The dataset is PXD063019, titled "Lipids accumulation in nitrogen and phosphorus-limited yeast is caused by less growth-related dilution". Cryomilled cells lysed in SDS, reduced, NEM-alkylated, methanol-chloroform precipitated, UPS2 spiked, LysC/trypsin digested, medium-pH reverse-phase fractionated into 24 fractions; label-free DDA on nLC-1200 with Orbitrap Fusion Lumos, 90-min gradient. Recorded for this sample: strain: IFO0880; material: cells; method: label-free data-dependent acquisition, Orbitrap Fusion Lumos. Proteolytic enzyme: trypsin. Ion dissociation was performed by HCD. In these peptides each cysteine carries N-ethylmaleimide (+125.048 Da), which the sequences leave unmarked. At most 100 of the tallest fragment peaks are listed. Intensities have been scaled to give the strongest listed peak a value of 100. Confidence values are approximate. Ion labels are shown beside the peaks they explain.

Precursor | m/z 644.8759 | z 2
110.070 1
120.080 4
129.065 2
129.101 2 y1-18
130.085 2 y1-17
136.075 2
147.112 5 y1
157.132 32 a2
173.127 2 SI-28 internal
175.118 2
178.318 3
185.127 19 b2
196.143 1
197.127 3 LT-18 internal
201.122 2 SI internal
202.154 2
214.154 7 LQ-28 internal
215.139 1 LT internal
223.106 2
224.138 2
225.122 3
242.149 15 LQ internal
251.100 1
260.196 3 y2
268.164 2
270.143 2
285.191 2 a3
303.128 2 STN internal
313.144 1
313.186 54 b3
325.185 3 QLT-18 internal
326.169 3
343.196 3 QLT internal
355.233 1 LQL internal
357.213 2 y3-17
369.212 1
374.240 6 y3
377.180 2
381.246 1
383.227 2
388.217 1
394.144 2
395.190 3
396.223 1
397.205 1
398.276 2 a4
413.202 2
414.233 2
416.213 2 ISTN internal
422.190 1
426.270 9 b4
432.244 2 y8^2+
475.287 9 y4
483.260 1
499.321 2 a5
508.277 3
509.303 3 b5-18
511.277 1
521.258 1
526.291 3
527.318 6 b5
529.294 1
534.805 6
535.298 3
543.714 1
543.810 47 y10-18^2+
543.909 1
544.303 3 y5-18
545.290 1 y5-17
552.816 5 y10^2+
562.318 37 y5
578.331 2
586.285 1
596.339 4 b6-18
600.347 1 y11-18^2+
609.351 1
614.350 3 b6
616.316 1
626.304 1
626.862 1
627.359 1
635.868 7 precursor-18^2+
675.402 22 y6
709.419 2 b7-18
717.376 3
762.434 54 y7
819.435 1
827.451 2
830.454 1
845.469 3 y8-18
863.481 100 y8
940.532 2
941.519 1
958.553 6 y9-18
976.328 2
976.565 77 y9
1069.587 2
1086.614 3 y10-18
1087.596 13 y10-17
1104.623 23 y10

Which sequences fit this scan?
ALQLTSISTNIK
Estimated probability: 0.99
Other possibilities: n/a